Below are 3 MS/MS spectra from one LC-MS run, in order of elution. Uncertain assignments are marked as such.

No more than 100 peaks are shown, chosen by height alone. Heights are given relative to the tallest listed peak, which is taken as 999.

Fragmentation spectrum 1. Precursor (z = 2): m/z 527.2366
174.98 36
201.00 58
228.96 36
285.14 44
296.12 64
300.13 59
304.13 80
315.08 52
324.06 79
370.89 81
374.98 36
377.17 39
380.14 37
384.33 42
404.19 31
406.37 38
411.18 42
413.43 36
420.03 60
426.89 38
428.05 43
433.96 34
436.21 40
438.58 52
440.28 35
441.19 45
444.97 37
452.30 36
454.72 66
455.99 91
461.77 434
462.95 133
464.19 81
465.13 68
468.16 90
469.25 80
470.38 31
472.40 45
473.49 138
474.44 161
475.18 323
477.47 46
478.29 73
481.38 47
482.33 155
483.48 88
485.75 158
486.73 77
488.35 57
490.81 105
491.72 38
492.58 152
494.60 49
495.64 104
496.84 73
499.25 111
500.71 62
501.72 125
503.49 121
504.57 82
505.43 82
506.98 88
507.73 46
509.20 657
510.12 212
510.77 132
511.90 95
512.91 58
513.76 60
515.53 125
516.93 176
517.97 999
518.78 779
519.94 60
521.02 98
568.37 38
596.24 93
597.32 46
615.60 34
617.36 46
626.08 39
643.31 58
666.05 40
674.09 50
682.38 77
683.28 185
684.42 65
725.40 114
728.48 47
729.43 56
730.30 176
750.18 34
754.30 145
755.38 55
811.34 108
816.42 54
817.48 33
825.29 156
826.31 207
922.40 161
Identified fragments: y1 = 174.98; a2 = 201.00; b2 = 228.96; b3 = 300.13; y2 = 304.13; y8(2+) = 461.77; precursor-H2O(2+) = 517.97; y4 = 596.24; y4 iso1 = 597.32; y5 = 683.28; y5 iso1 = 684.42; b7 = 750.18; y6 = 754.30; y6 iso1 = 755.38; y7 = 825.29; y8 = 922.40
Match: MPAASYEER 0.80

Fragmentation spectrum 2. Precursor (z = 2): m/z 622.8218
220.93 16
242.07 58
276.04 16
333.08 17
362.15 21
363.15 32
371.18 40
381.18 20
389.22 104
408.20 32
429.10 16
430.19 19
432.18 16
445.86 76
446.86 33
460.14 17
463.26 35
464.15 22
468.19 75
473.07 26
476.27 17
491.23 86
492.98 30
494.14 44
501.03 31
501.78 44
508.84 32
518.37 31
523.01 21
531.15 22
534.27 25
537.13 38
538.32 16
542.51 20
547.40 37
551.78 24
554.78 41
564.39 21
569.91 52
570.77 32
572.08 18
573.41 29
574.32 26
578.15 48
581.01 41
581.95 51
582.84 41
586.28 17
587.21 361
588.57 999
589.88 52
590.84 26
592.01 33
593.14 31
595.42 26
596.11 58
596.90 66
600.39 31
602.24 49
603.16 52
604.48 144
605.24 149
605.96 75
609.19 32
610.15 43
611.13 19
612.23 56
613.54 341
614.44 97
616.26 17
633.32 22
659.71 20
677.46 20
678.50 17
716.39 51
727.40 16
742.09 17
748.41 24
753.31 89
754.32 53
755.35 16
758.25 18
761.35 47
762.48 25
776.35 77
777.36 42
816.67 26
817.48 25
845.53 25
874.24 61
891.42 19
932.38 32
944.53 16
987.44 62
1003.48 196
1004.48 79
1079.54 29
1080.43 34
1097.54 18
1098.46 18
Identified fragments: b2 = 242.07; y3 = 389.22; b5 = 612.23; precursor-H2O(2+) = 613.54; y5 = 633.32; y6 = 761.35; y6 iso1 = 762.48; y8 = 1003.48; y8 iso1 = 1004.48; b9-H2O = 1080.43; b9 = 1098.46
Match: LQEIQDELEK 0.95

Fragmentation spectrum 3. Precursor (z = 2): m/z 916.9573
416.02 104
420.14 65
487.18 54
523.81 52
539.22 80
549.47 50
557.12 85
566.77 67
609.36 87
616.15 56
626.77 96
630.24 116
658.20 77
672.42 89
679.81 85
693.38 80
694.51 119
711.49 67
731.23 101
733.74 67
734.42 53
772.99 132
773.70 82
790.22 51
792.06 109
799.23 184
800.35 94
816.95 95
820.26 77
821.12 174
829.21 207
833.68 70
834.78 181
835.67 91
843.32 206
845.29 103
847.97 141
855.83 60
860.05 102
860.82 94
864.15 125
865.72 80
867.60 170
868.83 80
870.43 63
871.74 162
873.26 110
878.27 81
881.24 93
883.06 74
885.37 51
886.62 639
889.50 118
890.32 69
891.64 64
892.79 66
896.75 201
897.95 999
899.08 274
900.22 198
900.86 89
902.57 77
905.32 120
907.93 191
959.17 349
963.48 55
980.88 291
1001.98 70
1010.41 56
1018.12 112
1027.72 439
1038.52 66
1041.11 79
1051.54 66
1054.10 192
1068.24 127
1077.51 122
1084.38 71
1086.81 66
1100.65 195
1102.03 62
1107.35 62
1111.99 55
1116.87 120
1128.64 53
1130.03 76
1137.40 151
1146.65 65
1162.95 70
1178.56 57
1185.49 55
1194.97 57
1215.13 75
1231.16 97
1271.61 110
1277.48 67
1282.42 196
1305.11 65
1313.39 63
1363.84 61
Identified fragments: nothing assigned
Match: no peptide assigned

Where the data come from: Protein digestion was performed with trypsin. Precursors were fragmented using CID. Fragment m/z values are accurate only to about 0.5.